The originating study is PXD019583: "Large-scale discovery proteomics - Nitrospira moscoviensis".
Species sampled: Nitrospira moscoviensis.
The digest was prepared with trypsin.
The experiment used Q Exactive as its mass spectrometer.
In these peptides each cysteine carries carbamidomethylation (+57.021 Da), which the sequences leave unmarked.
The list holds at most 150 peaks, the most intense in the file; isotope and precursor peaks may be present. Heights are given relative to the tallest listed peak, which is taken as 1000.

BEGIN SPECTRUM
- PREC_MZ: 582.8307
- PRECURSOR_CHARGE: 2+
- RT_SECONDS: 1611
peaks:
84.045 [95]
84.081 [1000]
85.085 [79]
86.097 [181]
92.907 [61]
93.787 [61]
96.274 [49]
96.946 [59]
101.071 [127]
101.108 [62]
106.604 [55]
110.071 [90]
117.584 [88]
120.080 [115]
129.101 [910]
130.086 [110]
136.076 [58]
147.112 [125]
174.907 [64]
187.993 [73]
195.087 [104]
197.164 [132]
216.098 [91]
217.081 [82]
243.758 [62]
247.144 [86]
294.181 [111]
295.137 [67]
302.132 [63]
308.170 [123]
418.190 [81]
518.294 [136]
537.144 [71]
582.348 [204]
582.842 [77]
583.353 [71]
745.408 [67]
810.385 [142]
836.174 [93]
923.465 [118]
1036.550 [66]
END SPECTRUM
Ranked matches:
1) KLITNTAEFK (confidence 99%)
Molecular formula: C53H89N13O16
Calculated mass: 1163.6550 Da
Explained intensity: 36%
Protein's organism: Nitrospira moscoviensis
Observed mass: 1163.647 Da
Marked peaks: [(129.101, "y1-18"), (86.097, "Imm-L/I"), (810.385, "y7"), (147.112, "y1"), (923.465, "y8"), (120.080, "Imm-F"), (294.181, "y2"), (130.086, "y1-17"), (1036.550, "y9"), (302.132, "internal-TAE"), (101.108, "a1")]